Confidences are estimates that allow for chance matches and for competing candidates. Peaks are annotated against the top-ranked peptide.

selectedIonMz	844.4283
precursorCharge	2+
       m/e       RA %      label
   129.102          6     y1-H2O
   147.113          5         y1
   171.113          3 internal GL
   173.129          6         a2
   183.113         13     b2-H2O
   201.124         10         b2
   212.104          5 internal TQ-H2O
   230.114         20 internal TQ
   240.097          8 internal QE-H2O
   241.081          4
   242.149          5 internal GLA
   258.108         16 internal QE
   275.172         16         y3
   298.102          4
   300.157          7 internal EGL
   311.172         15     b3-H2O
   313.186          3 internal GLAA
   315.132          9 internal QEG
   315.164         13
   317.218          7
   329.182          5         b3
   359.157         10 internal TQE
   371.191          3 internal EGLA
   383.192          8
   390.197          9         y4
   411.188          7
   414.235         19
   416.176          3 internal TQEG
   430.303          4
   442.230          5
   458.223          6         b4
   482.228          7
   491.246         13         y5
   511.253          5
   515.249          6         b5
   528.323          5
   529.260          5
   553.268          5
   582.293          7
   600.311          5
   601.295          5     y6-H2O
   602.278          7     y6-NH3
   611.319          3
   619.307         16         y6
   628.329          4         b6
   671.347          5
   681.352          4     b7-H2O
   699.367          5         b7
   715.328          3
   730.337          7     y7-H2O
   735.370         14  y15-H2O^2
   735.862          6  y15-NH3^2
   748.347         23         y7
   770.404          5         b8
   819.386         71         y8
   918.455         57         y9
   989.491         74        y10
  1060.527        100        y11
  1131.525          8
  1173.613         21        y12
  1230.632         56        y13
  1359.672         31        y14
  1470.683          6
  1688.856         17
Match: VTQEGLAAVAEQTDGAK - 99%
Elemental formula: C70H118N20O28 | Monoisotopic mass: 1686.8424 Da | Precursor mass error: -0.2 ppm | Share of listed intensity explained: 82% | Protein: Tetratricopeptide SHNi-TPR domain-containing protein (BJF96_g7130, A0A2J8BY16) | Residues: 167-183 | Taxon: Verticillium dahliae | Order not fixed by the main ion series: V1-T2, G15-A16

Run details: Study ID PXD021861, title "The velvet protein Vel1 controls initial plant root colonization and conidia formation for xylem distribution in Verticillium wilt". The sample was taken from Verticillium dahliae JR2. Sample conditions: strain: JR2; material: mycelium; medium: potato dextrose medium; time: 72 h growth; extract: GFP-Trap affinity pull-down. The enzyme used for digestion was trypsin. These spectra were measured on Q Exactive HF. Note that fragments of known charge are reported as if singly charged.